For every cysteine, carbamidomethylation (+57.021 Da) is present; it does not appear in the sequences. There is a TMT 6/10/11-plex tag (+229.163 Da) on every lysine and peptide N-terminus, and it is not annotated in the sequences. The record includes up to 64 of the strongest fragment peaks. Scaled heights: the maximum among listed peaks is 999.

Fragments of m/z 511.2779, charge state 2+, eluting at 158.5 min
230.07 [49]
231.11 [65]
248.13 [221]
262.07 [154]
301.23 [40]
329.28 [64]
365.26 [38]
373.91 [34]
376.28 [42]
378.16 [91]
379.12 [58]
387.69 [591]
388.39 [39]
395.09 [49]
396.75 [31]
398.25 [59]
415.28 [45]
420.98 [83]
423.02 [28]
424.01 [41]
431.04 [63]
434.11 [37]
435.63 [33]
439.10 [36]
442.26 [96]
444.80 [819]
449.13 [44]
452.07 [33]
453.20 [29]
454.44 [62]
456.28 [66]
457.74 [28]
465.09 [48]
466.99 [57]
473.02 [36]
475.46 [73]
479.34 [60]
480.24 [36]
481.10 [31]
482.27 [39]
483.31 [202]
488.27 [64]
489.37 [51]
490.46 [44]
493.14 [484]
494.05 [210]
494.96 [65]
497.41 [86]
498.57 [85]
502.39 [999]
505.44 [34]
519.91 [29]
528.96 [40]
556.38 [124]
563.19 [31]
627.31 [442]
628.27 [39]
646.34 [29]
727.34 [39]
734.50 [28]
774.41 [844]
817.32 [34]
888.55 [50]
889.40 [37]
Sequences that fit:
1) VINAFND (99%)
Modifications: only the fixed ones
Calculated mass: 1020.5443 Da
Precursor mass error: -3.0 ppm
Explained intensity: 42%
Bond coverage: 6 of 6
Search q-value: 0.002
Termini: one end was not made by the enzyme
Fragment assignments: y2-H2O = 230.07, y2 = 248.13, a1 = 301.23, b1 = 329.28, y3-NH3 = 378.16, y3 = 395.09, b2 = 442.26, y4-NH3 = 449.13, parent-H2O++ = 502.39, b3 = 556.38, y5-NH3 = 563.19, b4 = 627.31, b4 iso1 = 628.27, b5 = 774.41, b6 = 888.55

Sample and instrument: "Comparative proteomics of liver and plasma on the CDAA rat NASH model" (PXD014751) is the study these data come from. Taxon: Rattus norvegicus. Conditions of this sample: strain: Han Wistar (RjHan:WI); time: 12 weeks on diet; diet: CDAA and CSAA animals mixed in one TMT plex. Digestion of the proteins employed trypsin. Recorded with CID fragmentation (instrument: Orbitrap Fusion Lumos). Fragment masses are of low resolution, good to about 0.5 m/z.